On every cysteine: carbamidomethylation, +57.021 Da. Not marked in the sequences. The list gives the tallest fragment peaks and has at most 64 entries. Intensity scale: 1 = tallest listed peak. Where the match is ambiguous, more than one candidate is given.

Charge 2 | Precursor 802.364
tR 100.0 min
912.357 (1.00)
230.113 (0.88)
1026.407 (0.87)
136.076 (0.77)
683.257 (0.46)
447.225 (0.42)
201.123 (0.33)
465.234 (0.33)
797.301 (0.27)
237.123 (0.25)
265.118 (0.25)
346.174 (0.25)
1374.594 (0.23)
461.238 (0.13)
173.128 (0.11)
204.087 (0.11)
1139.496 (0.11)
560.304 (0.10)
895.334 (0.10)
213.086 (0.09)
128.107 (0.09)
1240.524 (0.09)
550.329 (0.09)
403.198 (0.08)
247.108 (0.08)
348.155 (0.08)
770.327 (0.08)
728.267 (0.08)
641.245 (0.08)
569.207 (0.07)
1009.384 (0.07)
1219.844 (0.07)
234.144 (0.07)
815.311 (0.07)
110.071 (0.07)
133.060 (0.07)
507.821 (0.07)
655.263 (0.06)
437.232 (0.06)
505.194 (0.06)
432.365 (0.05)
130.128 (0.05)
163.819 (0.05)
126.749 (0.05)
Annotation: y1 133.06; y2 230.11; y5 641.25; y6 728.27; y7 815.31; y8 912.36; y9 1026.41; y10 1139.50; y11 1240.52; b2 201.12; b4 465.23; b12 1374.59; y2-NH3 213.09; y7-H2O 797.30; y8-NH3 895.33; y9-NH3 1009.38; y9-NH3++ 505.19; b3-H2O 346.17; b4-H2O 447.23; b5-H2O 560.30; a2 173.13; int. TY-CO 237.12; int. TY-H2O 247.11; int. TY 265.12; int. PSSHCN 683.26; immonium H 110.07; immonium Y 136.08
Candidates, best first: {"VTYTINPSSHCNPN": 0.99}
PTMs: only the fixed ones
Share of listed intensity explained: 86%
Bonds covered: 10 of 13
From protein: E3 ubiquitin-protein ligase HUWE1 (HUWE1, Q7Z6Z7)
Residues: 4089-4102
Species: Homo sapiens
Order not fixed by the main ion series: V1-T2, H10-N12

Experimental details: The sample was obtained from Homo sapiens. Sample details: fraction: 03. Fragmentation was carried out by HCD.